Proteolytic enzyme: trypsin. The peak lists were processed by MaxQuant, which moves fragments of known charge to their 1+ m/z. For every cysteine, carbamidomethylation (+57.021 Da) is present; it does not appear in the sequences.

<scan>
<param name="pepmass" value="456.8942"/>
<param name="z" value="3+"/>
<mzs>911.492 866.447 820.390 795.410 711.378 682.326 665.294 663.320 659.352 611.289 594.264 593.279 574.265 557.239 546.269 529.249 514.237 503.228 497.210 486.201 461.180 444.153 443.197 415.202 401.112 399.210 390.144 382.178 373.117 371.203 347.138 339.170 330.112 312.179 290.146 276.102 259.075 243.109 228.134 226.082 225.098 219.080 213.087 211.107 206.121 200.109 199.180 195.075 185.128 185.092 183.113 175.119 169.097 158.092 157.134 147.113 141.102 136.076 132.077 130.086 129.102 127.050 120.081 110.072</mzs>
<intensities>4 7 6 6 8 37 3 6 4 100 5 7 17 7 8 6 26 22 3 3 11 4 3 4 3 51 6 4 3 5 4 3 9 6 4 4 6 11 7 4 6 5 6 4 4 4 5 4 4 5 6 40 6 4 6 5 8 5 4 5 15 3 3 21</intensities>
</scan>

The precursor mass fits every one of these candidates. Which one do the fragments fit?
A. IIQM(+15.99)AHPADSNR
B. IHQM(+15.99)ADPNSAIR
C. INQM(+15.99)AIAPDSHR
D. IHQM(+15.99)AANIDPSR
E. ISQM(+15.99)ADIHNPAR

Answer C: INQM(+15.99)AIAPDSHR. Matched b and y ions per candidate: 1 for A, 1 for B, 12 for C, 1 for D and 1 for E.

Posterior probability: 99%
Peaks accounted for: y1 = 175.119, y2 = 312.179, y3 = 399.210, y3++ = 200.109, y4 = 514.237, y5 = 611.289, y6 = 682.326, y7 = 795.410, y8 = 866.447, b2 = 228.134, b4 = 503.228, b5 = 574.265, y1-NH3 = 158.092, y4-NH3 = 497.210, y5-H2O = 593.279, y5-NH3 = 594.264, y6-NH3 = 665.294, b2-NH3 = 211.107, b3-NH3 = 339.170, b4-NH3 = 486.201, b5-NH3 = 557.239, a5 = 546.269, int AP-CO = 141.102, int AI-CO = 157.134, int AP = 169.097, int PD-CO = 185.092, int AI = 185.128, int PD = 213.087, int M(+15.99)A = 219.080, int SH = 225.098, int NQ = 243.109, int QM(+15.99) = 276.102, int QM(+15.99)A = 347.138, int NQM(+15.99) = 390.144, int NQM(+15.99)A = 461.180, imm(H) = 110.072